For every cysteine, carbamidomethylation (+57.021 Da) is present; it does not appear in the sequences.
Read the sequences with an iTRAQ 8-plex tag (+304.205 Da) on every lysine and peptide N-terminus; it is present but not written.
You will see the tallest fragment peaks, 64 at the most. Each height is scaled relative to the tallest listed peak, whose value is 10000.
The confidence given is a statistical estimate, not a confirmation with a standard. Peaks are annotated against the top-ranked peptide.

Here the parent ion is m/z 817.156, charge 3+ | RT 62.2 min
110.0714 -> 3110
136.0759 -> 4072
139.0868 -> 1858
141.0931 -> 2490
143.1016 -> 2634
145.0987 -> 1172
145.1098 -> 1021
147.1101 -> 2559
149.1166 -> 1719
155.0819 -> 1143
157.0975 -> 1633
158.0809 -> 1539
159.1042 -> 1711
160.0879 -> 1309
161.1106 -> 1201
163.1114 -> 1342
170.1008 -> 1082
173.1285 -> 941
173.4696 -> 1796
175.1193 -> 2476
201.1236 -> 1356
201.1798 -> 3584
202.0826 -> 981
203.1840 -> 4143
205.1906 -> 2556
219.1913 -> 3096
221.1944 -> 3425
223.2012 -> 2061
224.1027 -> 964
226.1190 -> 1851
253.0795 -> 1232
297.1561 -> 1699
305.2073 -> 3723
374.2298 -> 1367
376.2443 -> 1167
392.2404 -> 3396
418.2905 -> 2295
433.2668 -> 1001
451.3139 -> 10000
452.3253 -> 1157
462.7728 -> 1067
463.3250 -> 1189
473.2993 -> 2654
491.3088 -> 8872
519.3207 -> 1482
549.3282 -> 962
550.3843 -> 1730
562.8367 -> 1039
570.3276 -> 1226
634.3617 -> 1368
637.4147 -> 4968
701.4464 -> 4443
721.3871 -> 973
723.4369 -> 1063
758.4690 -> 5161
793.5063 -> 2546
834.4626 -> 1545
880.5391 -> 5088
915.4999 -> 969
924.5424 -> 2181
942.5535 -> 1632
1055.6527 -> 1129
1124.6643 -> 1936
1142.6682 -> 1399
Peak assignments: 155.0819 is internal-GP, 157.0975 is internal-GV, 173.1285 is internal-SL-CO, 201.1236 is internal-SL, 202.0826 is internal-SN, 392.2404 is b1, 451.3139 is y1, 473.2993 is b2-H2O, 491.3088 is b2, 550.3843 is y2, 637.4147 is y3, 701.4464 is b4, 758.4690 is b5, 793.5063 is y5, 880.5391 is y6, 924.5424 is b7-H2O, 942.5535 is b7, 1124.6643 is b9-H2O, 1142.6682 is b9
Possible sequences:
#1 SVPLGPSLSLSNISGVSVK [99%]
Chemical formula: C95[13C]14H189N27[15N]2O33 | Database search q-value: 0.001 | Precursor neutral mass: 2448.446 Da

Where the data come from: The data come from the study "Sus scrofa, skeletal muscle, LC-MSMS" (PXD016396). The sample was obtained from Sus scrofa domesticus. Conditions of this sample: run type: fraction series; strain: Duroc x Landrace x Large White crossbred; material: longissimus dorsi skeletal muscle; multiplexed diets: control (1.31% lysine), lysine deficiency (0.83% lysine), lysine rescue, pooled reference; fraction: 12. Proteins were proteolysed with trypsin. The instrument in this experiment was Orbitrap Fusion; ions were fragmented by HCD.